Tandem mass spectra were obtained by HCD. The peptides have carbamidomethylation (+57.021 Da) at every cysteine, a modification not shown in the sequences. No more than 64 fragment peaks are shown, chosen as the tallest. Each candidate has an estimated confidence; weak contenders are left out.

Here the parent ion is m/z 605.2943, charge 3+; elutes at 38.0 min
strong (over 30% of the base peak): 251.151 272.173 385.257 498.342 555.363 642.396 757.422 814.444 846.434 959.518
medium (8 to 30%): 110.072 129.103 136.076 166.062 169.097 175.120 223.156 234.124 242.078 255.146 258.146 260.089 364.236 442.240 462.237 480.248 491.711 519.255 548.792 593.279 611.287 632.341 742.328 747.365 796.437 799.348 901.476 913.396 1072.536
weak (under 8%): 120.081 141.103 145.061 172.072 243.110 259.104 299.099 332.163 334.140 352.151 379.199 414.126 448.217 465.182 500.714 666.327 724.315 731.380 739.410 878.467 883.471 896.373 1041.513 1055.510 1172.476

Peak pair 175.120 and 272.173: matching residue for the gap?
Gap: 97.053 | Match: proline (P) | Residue mass: 97.053

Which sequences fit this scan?
KSYTMMGNSGDSGLIPR (prob. 99%)

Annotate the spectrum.
imm. Y (136.076); int SG (145.061); int GN (172.072); y1 (175.120); int SGD-18 (242.078); y2-17 (255.146); int SGL (258.146); int GNS (259.104); int SGD (260.089); y2 (272.173); int SYT-18 (334.140); int SYT (352.151); b3 (379.199); y3 (385.257); y9-18^2 (442.240); b4-18 (462.237); b4 (480.248); b9-18^2 (491.711); y4 (498.342); b9^2 (500.714); y5 (555.363); b5-18 (593.279); b5 (611.287); y6 (642.396); b6-18 (724.315); y7-18 (739.410); b6 (742.328); y7 (757.422); y8-18 (796.437); b7 (799.348); y8 (814.444); y9-18 (883.471); b8-17 (896.373); y9 (901.476); b8 (913.396); y11-17 (1055.510); y11 (1072.536); b11 (1172.476)
Probably mixed in: IHLVDLAGSER, charge 2, m/z 605.33; its peaks: b2 (251.151); b3 (364.236); y4 (448.217); y5 (519.255); y6 (632.341); y7 (747.365); y8 (846.434); y9 (959.518)